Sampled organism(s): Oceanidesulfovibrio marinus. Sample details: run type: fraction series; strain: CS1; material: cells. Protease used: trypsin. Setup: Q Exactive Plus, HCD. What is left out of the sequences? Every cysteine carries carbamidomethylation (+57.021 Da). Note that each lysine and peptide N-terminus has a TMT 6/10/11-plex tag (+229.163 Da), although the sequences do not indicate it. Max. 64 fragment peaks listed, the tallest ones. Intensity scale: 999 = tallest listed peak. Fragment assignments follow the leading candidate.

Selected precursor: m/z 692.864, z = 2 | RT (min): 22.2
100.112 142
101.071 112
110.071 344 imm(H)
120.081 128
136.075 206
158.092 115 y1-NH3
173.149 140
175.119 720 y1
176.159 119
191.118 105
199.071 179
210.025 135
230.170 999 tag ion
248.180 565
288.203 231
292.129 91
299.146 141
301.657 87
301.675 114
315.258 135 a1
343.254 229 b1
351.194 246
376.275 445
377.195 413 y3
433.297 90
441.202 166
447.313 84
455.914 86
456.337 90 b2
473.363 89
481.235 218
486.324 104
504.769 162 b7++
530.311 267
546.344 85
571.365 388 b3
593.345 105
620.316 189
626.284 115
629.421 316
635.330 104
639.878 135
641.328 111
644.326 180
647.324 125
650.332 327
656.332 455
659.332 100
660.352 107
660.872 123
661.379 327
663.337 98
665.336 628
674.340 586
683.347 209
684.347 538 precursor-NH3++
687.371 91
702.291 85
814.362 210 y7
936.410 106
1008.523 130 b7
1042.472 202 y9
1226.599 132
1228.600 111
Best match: ILDNAHDMAR
Confidence: 0.95
Close rivals: none in contention
Mods: only the fixed ones | Bonds covered: 5 of 9 | Observed mass: 1383.713 Da | Stretches of unproven order: N4-D7, M8-A9